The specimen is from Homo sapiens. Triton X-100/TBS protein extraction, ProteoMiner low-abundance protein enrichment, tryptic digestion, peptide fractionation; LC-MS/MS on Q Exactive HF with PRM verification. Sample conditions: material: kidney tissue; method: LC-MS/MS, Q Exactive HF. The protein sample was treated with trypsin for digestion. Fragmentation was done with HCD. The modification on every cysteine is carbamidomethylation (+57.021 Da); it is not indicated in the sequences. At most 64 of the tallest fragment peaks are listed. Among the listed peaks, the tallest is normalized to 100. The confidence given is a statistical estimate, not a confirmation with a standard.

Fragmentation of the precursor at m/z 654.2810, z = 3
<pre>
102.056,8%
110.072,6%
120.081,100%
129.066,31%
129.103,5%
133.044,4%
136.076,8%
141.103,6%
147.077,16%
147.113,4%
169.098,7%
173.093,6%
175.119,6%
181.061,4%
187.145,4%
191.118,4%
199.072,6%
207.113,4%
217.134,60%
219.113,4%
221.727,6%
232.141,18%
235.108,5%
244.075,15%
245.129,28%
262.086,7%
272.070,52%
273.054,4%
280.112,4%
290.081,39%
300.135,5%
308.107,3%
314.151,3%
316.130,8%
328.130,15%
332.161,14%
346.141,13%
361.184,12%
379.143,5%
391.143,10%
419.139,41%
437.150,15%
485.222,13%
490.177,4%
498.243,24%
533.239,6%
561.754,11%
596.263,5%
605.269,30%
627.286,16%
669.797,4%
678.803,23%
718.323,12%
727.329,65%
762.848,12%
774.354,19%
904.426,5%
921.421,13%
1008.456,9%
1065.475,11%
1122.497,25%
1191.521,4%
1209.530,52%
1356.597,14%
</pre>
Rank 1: ECFAPFSGGSFFEHEGR
How sure: almost certain, 99%
Modified residues: only the fixed ones
Monoisotopic mass: 1959.8210 Da
Precursor mass error: +0.1 ppm
Share of listed intensity explained: 82%
Measured neutral mass: 1959.821 Da
What each peak is:
102.056 → a1+
110.072 → imm. H
120.081 → imm. F
133.044 → imm. C(cam)
141.103 → int. AP-CO
169.098 → int. AP
175.119 → y1+
191.118 → int. FA-CO
207.113 → int. FS-CO
217.134 → int. PF-CO
219.113 → int. FA
232.141 → y2+
235.108 → int. FS
245.129 → int. PF
262.086 → a2+
272.070 → b2-H2O+
280.112 → int. CF-CO
290.081 → b2+
308.107 → int. CF
314.151 → int. PFS-H2O
332.161 → int. PFS
361.184 → y3+
379.143 → int. CFA
419.139 → b3-H2O+
437.150 → b3+
490.177 → b4-H2O+
498.243 → y4+
533.239 → y9++
561.754 → y10++
596.263 → y11-H2O++
605.269 → y11++
627.286 → y5+
669.797 → y12-H2O++
678.803 → y12++
718.323 → y13-H2O++
727.329 → y13++
762.848 → y14++
774.354 → y6+
921.421 → y7+
1008.456 → y8+
1065.475 → y9+
1122.497 → y10+
1191.521 → y11-H2O+
1209.530 → y11+
1356.597 → y12+